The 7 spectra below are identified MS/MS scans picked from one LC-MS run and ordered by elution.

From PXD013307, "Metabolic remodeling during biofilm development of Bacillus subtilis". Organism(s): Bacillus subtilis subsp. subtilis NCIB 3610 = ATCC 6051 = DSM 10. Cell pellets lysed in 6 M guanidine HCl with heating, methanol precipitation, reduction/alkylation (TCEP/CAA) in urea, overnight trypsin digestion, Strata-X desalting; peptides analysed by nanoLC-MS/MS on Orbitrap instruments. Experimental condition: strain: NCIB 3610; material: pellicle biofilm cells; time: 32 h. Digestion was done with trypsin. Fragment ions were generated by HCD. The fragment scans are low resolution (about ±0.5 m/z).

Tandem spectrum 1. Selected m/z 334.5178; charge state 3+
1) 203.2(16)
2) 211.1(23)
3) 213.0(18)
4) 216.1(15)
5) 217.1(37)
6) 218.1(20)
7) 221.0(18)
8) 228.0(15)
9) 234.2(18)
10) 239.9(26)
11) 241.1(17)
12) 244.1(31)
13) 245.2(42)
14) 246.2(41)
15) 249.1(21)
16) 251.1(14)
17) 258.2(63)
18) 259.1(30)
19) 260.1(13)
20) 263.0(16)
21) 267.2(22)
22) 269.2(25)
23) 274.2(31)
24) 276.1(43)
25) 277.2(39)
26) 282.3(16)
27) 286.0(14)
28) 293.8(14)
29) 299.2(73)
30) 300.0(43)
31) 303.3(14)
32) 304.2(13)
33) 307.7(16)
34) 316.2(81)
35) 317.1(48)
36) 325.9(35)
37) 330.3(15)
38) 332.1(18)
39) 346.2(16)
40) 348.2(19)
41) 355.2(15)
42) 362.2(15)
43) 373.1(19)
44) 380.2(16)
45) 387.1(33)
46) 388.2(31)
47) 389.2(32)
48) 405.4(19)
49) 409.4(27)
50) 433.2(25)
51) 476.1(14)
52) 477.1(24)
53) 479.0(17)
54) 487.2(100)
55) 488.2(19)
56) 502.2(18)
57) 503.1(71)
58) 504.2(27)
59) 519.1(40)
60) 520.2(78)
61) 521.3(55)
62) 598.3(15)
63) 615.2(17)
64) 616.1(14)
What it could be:
1. AISDQPSKR (good, 85%)
PTMs: none | Calculated monoisotopic mass: 1000.5302 Da | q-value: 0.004 | Source protein: Aspartokinase 2 (lysC, P08495) | Organism: Bacillus subtilis | Precursor neutral mass: 1000.532 Da
What each peak is:
1) 203.2(16) "?"
2) 211.1(23) "?"
3) 213.0(18) "?"
4) 216.1(15) "?"
5) 217.1(37) "?"
6) 218.1(20) "?"
7) 221.0(18) "?"
8) 228.0(15) "?"
9) 234.2(18) "?"
10) 239.9(26) "?"
11) 241.1(17) "?"
12) 244.1(31) "y4++ or a3"
13) 245.2(42) "?"
14) 246.2(41) "?"
15) 249.1(21) "?"
16) 251.1(14) "?"
17) 258.2(63) "b5++"
18) 259.1(30) "?"
19) 260.1(13) "?"
20) 263.0(16) "?"
21) 267.2(22) "?"
22) 269.2(25) "?"
23) 274.2(31) "?"
24) 276.1(43) "?"
25) 277.2(39) "?"
26) 282.3(16) "?"
27) 286.0(14) "?"
28) 293.8(14) "?"
29) 299.2(73) "?"
30) 300.0(43) "?"
31) 303.3(14) "y2"
32) 304.2(13) "?"
33) 307.7(16) "?"
34) 316.2(81) "?"
35) 317.1(48) "?"
36) 325.9(35) "?"
37) 330.3(15) "?"
38) 332.1(18) "?"
39) 346.2(16) "?"
40) 348.2(19) "?"
41) 355.2(15) "?"
42) 362.2(15) "?"
43) 373.1(19) "?"
44) 380.2(16) "?"
45) 387.1(33) "b4"
46) 388.2(31) "?"
47) 389.2(32) "?"
48) 405.4(19) "?"
49) 409.4(27) "y7++"
50) 433.2(25) "?"
51) 476.1(14) "?"
52) 477.1(24) "?"
53) 479.0(17) "?"
54) 487.2(100) "y4"
55) 488.2(19) "y4 iso1"
56) 502.2(18) "?"
57) 503.1(71) "?"
58) 504.2(27) "?"
59) 519.1(40) "?"
60) 520.2(78) "?"
61) 521.3(55) "?"
62) 598.3(15) "?"
63) 615.2(17) "?"
64) 616.1(14) "?"

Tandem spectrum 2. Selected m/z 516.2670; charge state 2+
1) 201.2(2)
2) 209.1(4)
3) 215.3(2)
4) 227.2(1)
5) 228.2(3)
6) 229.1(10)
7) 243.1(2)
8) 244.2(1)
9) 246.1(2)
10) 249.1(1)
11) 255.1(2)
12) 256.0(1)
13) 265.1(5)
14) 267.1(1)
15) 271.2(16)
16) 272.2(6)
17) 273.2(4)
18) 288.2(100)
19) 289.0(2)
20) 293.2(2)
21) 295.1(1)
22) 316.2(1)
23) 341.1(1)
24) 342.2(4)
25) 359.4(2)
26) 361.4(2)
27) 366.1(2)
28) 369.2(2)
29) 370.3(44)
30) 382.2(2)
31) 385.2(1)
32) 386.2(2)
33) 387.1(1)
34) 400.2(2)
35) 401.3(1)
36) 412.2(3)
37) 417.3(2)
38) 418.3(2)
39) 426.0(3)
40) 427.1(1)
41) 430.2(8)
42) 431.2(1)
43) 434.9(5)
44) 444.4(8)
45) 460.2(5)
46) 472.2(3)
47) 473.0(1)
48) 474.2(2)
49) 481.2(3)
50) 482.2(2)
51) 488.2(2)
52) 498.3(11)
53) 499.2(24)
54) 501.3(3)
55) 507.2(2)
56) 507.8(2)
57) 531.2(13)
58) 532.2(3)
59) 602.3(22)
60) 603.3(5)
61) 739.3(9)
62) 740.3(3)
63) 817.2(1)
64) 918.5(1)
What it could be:
1. YEHAATIAR (firm, 99%)
PTMs: none | Calculated monoisotopic mass: 1030.5196 Da | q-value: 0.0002 | Source protein: Beta-xylosidase (xynB, P94489) | Organism: Bacillus subtilis | Precursor neutral mass: 1030.519 Da
What each peak is:
1) 201.2(2) "?"
2) 209.1(4) "?"
3) 215.3(2) "?"
4) 227.2(1) "?"
5) 228.2(3) "y2-H2O"
6) 229.1(10) "y2-NH3"
7) 243.1(2) "?"
8) 244.2(1) "?"
9) 246.1(2) "?"
10) 249.1(1) "?"
11) 255.1(2) "?"
12) 256.0(1) "?"
13) 265.1(5) "a2"
14) 267.1(1) "?"
15) 271.2(16) "?"
16) 272.2(6) "?"
17) 273.2(4) "?"
18) 288.2(100) "?"
19) 289.0(2) "?"
20) 293.2(2) "?"
21) 295.1(1) "?"
22) 316.2(1) "?"
23) 341.1(1) "?"
24) 342.2(4) "y3-NH3"
25) 359.4(2) "?"
26) 361.4(2) "?"
27) 366.1(2) "?"
28) 369.2(2) "?"
29) 370.3(44) "y7++"
30) 382.2(2) "?"
31) 385.2(1) "?"
32) 386.2(2) "?"
33) 387.1(1) "?"
34) 400.2(2) "?"
35) 401.3(1) "?"
36) 412.2(3) "b3-H2O"
37) 417.3(2) "?"
38) 418.3(2) "?"
39) 426.0(3) "?"
40) 427.1(1) "?"
41) 430.2(8) "b3"
42) 431.2(1) "b3 iso1"
43) 434.9(5) "?"
44) 444.4(8) "?"
45) 460.2(5) "y4"
46) 472.2(3) "?"
47) 473.0(1) "?"
48) 474.2(2) "?"
49) 481.2(3) "?"
50) 482.2(2) "?"
51) 488.2(2) "?"
52) 498.3(11) "?"
53) 499.2(24) "?"
54) 501.3(3) "?"
55) 507.2(2) "?"
56) 507.8(2) "?"
57) 531.2(13) "y5"
58) 532.2(3) "y5 iso1"
59) 602.3(22) "y6"
60) 603.3(5) "y6 iso1"
61) 739.3(9) "y7"
62) 740.3(3) "y7 iso1"
63) 817.2(1) "?"
64) 918.5(1) "?"

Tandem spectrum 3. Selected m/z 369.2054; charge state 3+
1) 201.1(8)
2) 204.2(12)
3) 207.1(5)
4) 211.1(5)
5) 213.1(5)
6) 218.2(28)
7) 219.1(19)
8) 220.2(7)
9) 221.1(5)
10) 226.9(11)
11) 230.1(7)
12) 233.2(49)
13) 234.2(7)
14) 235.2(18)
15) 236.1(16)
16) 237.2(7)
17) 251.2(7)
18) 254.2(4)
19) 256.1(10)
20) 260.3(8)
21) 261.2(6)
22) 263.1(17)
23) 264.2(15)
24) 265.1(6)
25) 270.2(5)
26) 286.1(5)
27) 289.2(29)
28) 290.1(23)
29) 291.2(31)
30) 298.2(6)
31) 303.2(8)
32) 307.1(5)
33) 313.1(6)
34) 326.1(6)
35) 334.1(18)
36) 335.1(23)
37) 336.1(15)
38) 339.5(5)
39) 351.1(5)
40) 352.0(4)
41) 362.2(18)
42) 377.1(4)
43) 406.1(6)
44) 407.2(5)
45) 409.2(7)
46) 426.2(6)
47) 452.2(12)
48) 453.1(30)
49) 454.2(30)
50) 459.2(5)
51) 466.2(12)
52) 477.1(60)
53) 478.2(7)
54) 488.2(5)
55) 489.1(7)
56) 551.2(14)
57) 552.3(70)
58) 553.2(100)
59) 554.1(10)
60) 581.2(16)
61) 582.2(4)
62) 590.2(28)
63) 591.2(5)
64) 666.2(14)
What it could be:
1. SKPLVDYQR (good, 90%)
PTMs: none | Calculated monoisotopic mass: 1104.5928 Da | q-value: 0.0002 | Source protein: Probable metallo-hydrolase YqjP (yqjP, P54553) | Organism: Bacillus subtilis | Precursor neutral mass: 1104.594 Da
What each peak is:
1) 201.1(8) "?"
2) 204.2(12) "?"
3) 207.1(5) "?"
4) 211.1(5) "?"
5) 213.1(5) "?"
6) 218.2(28) "?"
7) 219.1(19) "?"
8) 220.2(7) "?"
9) 221.1(5) "?"
10) 226.9(11) "?"
11) 230.1(7) "?"
12) 233.2(49) "?"
13) 234.2(7) "?"
14) 235.2(18) "?"
15) 236.1(16) "?"
16) 237.2(7) "?"
17) 251.2(7) "?"
18) 254.2(4) "?"
19) 256.1(10) "?"
20) 260.3(8) "?"
21) 261.2(6) "?"
22) 263.1(17) "b5++"
23) 264.2(15) "?"
24) 265.1(6) "?"
25) 270.2(5) "?"
26) 286.1(5) "?"
27) 289.2(29) "?"
28) 290.1(23) "?"
29) 291.2(31) "y4++"
30) 298.2(6) "?"
31) 303.2(8) "y2"
32) 307.1(5) "?"
33) 313.1(6) "b3"
34) 326.1(6) "?"
35) 334.1(18) "?"
36) 335.1(23) "?"
37) 336.1(15) "?"
38) 339.5(5) "?"
39) 351.1(5) "?"
40) 352.0(4) "?"
41) 362.2(18) "?"
42) 377.1(4) "?"
43) 406.1(6) "?"
44) 407.2(5) "?"
45) 409.2(7) "?"
46) 426.2(6) "b4"
47) 452.2(12) "?"
48) 453.1(30) "?"
49) 454.2(30) "?"
50) 459.2(5) "?"
51) 466.2(12) "y3"
52) 477.1(60) "?"
53) 478.2(7) "?"
54) 488.2(5) "?"
55) 489.1(7) "?"
56) 551.2(14) "?"
57) 552.3(70) "?"
58) 553.2(100) "?"
59) 554.1(10) "?"
60) 581.2(16) "y4"
61) 582.2(4) "y4 iso1"
62) 590.2(28) "?"
63) 591.2(5) "?"
64) 666.2(14) "?"

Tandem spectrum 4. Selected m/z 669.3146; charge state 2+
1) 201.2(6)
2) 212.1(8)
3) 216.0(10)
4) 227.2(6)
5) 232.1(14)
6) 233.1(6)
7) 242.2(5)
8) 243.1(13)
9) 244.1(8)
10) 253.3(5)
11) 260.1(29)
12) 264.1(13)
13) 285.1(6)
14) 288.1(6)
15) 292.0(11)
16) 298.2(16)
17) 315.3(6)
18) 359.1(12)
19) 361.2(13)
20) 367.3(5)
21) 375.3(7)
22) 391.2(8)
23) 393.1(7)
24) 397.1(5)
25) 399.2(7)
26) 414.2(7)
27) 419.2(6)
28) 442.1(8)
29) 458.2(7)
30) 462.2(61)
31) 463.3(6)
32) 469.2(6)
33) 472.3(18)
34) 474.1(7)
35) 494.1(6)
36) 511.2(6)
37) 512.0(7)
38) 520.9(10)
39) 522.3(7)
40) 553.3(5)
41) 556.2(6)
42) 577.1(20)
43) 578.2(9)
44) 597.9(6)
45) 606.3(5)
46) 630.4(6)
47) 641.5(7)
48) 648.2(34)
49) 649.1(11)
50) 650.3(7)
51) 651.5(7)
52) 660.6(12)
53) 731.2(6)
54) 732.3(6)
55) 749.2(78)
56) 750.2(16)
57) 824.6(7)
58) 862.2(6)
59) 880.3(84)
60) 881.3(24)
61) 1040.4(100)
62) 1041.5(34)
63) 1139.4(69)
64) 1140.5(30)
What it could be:
1. VVVC[+57.0215]MTADTGER (firm, 99%)
PTMs: carbamidomethylation on C4 | Calculated monoisotopic mass: 1336.6115 Da | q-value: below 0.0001 | Source protein: Probable cysteine synthase (ytkP, O34476) | Organism: Bacillus subtilis | Precursor neutral mass: 1336.615 Da
What each peak is:
1) 201.2(6) "?"
2) 212.1(8) "?"
3) 216.0(10) "?"
4) 227.2(6) "?"
5) 232.1(14) "?"
6) 233.1(6) "?"
7) 242.2(5) "?"
8) 243.1(13) "?"
9) 244.1(8) "?"
10) 253.3(5) "?"
11) 260.1(29) "?"
12) 264.1(13) "?"
13) 285.1(6) "?"
14) 288.1(6) "?"
15) 292.0(11) "?"
16) 298.2(16) "b3"
17) 315.3(6) "?"
18) 359.1(12) "?"
19) 361.2(13) "y3"
20) 367.3(5) "?"
21) 375.3(7) "y7++"
22) 391.2(8) "?"
23) 393.1(7) "?"
24) 397.1(5) "?"
25) 399.2(7) "?"
26) 414.2(7) "?"
27) 419.2(6) "?"
28) 442.1(8) "?"
29) 458.2(7) "b4"
30) 462.2(61) "y4"
31) 463.3(6) "y4 iso1"
32) 469.2(6) "?"
33) 472.3(18) "?"
34) 474.1(7) "?"
35) 494.1(6) "?"
36) 511.2(6) "?"
37) 512.0(7) "?"
38) 520.9(10) "y9++"
39) 522.3(7) "?"
40) 553.3(5) "?"
41) 556.2(6) "?"
42) 577.1(20) "y5"
43) 578.2(9) "y5 iso1"
44) 597.9(6) "?"
45) 606.3(5) "?"
46) 630.4(6) "y6-H2O"
47) 641.5(7) "?"
48) 648.2(34) "y6"
49) 649.1(11) "y6 iso1"
50) 650.3(7) "?"
51) 651.5(7) "?"
52) 660.6(12) "?"
53) 731.2(6) "y7-H2O"
54) 732.3(6) "y7-NH3"
55) 749.2(78) "y7"
56) 750.2(16) "y7 iso1"
57) 824.6(7) "?"
58) 862.2(6) "y8-H2O"
59) 880.3(84) "y8"
60) 881.3(24) "y8 iso1"
61) 1040.4(100) "y9"
62) 1041.5(34) "y9 iso1"
63) 1139.4(69) "y10"
64) 1140.5(30) "y10 iso1"

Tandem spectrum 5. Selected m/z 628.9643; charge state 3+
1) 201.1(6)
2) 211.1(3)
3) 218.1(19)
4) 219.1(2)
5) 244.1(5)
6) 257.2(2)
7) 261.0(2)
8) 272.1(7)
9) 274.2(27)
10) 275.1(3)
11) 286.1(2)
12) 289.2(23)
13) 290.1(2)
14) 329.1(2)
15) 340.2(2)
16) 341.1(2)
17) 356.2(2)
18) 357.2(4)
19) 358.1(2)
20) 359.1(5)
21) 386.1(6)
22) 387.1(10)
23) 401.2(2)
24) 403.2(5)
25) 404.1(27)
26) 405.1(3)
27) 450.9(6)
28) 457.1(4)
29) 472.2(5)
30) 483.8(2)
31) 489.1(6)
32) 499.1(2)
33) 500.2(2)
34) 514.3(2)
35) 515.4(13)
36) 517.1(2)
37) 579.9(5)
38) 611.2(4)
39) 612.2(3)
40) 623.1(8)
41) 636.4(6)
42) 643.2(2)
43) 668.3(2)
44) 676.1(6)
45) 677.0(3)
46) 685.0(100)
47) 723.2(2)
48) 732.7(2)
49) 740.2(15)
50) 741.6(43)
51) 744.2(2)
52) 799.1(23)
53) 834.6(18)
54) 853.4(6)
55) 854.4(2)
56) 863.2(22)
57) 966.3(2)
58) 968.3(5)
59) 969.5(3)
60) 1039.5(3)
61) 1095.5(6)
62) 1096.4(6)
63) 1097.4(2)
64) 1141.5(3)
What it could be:
1. C[+57.0215]GADIPIEERDPEEVR (firm, 99%)
PTMs: carbamidomethylation on C1 | Calculated monoisotopic mass: 1883.8683 Da | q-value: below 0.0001 | Source protein: Methylthioribose-1-phosphate isomerase (mtnA, O31662) | Organism: Bacillus subtilis | Precursor neutral mass: 1883.871 Da
What each peak is:
1) 201.1(6) "?"
2) 211.1(3) "?"
3) 218.1(19) "b2"
4) 219.1(2) "?"
5) 244.1(5) "?"
6) 257.2(2) "y2-NH3"
7) 261.0(2) "a3"
8) 272.1(7) "?"
9) 274.2(27) "y2"
10) 275.1(3) "?"
11) 286.1(2) "?"
12) 289.2(23) "b3"
13) 290.1(2) "?"
14) 329.1(2) "?"
15) 340.2(2) "?"
16) 341.1(2) "?"
17) 356.2(2) "?"
18) 357.2(4) "?"
19) 358.1(2) "?"
20) 359.1(5) "?"
21) 386.1(6) "?"
22) 387.1(10) "y9+++ or b4-NH3"
23) 401.2(2) "?"
24) 403.2(5) "y3"
25) 404.1(27) "b4"
26) 405.1(3) "b4 iso1"
27) 450.9(6) "?"
28) 457.1(4) "?"
29) 472.2(5) "?"
30) 483.8(2) "?"
31) 489.1(6) "?"
32) 499.1(2) "?"
33) 500.2(2) "?"
34) 514.3(2) "?"
35) 515.4(13) "y8++ or y4-NH3"
36) 517.1(2) "b5"
37) 579.9(5) "y9++"
38) 611.2(4) "?"
39) 612.2(3) "?"
40) 623.1(8) "?"
41) 636.4(6) "y10++"
42) 643.2(2) "?"
43) 668.3(2) "?"
44) 676.1(6) "?"
45) 677.0(3) "?"
46) 685.0(100) "y11++"
47) 723.2(2) "?"
48) 732.7(2) "?"
49) 740.2(15) "?"
50) 741.6(43) "y12++"
51) 744.2(2) "y6"
52) 799.1(23) "y13++"
53) 834.6(18) "y14++"
54) 853.4(6) "?"
55) 854.4(2) "?"
56) 863.2(22) "y15++"
57) 966.3(2) "?"
58) 968.3(5) "?"
59) 969.5(3) "?"
60) 1039.5(3) "?"
61) 1095.5(6) "?"
62) 1096.4(6) "?"
63) 1097.4(2) "?"
64) 1141.5(3) "b10"

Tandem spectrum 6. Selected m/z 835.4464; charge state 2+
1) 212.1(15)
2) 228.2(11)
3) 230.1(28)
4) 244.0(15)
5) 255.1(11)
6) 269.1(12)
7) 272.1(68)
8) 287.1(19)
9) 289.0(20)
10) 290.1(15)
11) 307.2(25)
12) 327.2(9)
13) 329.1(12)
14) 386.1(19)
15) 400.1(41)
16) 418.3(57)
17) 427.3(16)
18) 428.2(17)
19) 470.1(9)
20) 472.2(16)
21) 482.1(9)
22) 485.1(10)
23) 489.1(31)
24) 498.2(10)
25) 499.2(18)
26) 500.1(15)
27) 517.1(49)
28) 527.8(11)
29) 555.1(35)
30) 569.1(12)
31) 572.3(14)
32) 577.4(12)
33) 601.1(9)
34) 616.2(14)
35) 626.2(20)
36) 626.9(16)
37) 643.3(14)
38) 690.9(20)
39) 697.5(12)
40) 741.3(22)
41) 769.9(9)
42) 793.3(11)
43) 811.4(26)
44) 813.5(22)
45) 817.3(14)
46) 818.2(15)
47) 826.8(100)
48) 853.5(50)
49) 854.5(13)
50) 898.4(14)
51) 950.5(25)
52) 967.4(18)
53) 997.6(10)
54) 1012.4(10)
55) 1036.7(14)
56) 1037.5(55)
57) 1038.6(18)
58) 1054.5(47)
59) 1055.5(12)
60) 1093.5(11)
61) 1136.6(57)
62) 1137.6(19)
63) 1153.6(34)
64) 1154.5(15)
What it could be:
1. MGTQVVSNPLAGSRPR (firm, 99%)
PTMs: none | Calculated monoisotopic mass: 1668.8730 Da | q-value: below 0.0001 | Source protein: Isochorismate synthase DhbC (dhbC, P45744) | Organism: Bacillus subtilis | Precursor neutral mass: 1668.878 Da
What each peak is:
1) 212.1(15) "?"
2) 228.2(11) "?"
3) 230.1(28) "?"
4) 244.0(15) "?"
5) 255.1(11) "y2-NH3"
6) 269.1(12) "?"
7) 272.1(68) "y2"
8) 287.1(19) "?"
9) 289.0(20) "?"
10) 290.1(15) "?"
11) 307.2(25) "?"
12) 327.2(9) "?"
13) 329.1(12) "?"
14) 386.1(19) "?"
15) 400.1(41) "b4-H2O"
16) 418.3(57) "b4 or y8-H2O++"
17) 427.3(16) "y8++"
18) 428.2(17) "y3"
19) 470.1(9) "?"
20) 472.2(16) "?"
21) 482.1(9) "?"
22) 485.1(10) "?"
23) 489.1(31) "?"
24) 498.2(10) "y4-NH3"
25) 499.2(18) "b5-H2O"
26) 500.1(15) "?"
27) 517.1(49) "b5"
28) 527.8(11) "y10++"
29) 555.1(35) "?"
30) 569.1(12) "?"
31) 572.3(14) "y5"
32) 577.4(12) "y11++"
33) 601.1(9) "?"
34) 616.2(14) "b6"
35) 626.2(20) "?"
36) 626.9(16) "y12++"
37) 643.3(14) "y6"
38) 690.9(20) "y13++ or b14-H2O++"
39) 697.5(12) "?"
40) 741.3(22) "y14++"
41) 769.9(9) "y15++"
42) 793.3(11) "?"
43) 811.4(26) "?"
44) 813.5(22) "?"
45) 817.3(14) "b8"
46) 818.2(15) "?"
47) 826.8(100) "prec-H2O++"
48) 853.5(50) "y8"
49) 854.5(13) "y8 iso1"
50) 898.4(14) "?"
51) 950.5(25) "?"
52) 967.4(18) "y9"
53) 997.6(10) "?"
54) 1012.4(10) "?"
55) 1036.7(14) "?"
56) 1037.5(55) "y10-NH3"
57) 1038.6(18) "y10-NH3 iso1"
58) 1054.5(47) "y10"
59) 1055.5(12) "y10 iso1"
60) 1093.5(11) "?"
61) 1136.6(57) "y11-NH3"
62) 1137.6(19) "y11-NH3 iso1"
63) 1153.6(34) "y11"
64) 1154.5(15) "y11 iso1"

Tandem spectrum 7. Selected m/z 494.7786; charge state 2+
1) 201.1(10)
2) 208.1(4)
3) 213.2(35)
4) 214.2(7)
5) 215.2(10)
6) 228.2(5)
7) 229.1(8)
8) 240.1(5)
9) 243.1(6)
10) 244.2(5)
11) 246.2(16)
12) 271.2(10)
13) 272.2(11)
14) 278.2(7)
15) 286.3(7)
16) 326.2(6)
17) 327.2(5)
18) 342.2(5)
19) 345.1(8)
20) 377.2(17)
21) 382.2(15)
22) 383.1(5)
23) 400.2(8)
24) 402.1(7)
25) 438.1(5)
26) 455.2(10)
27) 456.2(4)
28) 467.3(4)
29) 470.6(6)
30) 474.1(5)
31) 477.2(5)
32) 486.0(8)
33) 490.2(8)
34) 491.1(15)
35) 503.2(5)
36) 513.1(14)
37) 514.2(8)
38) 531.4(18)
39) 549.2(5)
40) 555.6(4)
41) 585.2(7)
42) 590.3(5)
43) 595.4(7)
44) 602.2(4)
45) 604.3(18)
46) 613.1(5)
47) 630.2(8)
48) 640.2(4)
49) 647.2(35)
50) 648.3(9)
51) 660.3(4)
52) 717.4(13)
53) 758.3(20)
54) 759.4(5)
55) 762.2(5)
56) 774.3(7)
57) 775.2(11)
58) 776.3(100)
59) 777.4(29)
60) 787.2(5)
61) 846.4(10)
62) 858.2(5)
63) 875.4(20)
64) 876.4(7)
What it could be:
1. AAELGGIVMK (good, 90%)
PTMs: none | Calculated monoisotopic mass: 987.5423 Da | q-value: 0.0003 | Source protein: Acetyl-CoA acetyltransferase (mmgA, P45855) | Organism: Bacillus subtilis | Precursor neutral mass: 987.543 Da
What each peak is:
1) 201.1(10) "?"
2) 208.1(4) "?"
3) 213.2(35) "?"
4) 214.2(7) "?"
5) 215.2(10) "?"
6) 228.2(5) "?"
7) 229.1(8) "?"
8) 240.1(5) "?"
9) 243.1(6) "?"
10) 244.2(5) "?"
11) 246.2(16) "?"
12) 271.2(10) "?"
13) 272.2(11) "b3"
14) 278.2(7) "y2"
15) 286.3(7) "?"
16) 326.2(6) "?"
17) 327.2(5) "?"
18) 342.2(5) "?"
19) 345.1(8) "?"
20) 377.2(17) "y3"
21) 382.2(15) "?"
22) 383.1(5) "?"
23) 400.2(8) "?"
24) 402.1(7) "?"
25) 438.1(5) "?"
26) 455.2(10) "?"
27) 456.2(4) "?"
28) 467.3(4) "?"
29) 470.6(6) "?"
30) 474.1(5) "?"
31) 477.2(5) "?"
32) 486.0(8) "prec-H2O++"
33) 490.2(8) "y4"
34) 491.1(15) "?"
35) 503.2(5) "?"
36) 513.1(14) "?"
37) 514.2(8) "?"
38) 531.4(18) "?"
39) 549.2(5) "?"
40) 555.6(4) "?"
41) 585.2(7) "?"
42) 590.3(5) "?"
43) 595.4(7) "?"
44) 602.2(4) "?"
45) 604.3(18) "y6"
46) 613.1(5) "?"
47) 630.2(8) "?"
48) 640.2(4) "?"
49) 647.2(35) "?"
50) 648.3(9) "?"
51) 660.3(4) "?"
52) 717.4(13) "y7"
53) 758.3(20) "?"
54) 759.4(5) "?"
55) 762.2(5) "?"
56) 774.3(7) "?"
57) 775.2(11) "?"
58) 776.3(100) "?"
59) 777.4(29) "?"
60) 787.2(5) "?"
61) 846.4(10) "y8"
62) 858.2(5) "?"
63) 875.4(20) "?"
64) 876.4(7) "?"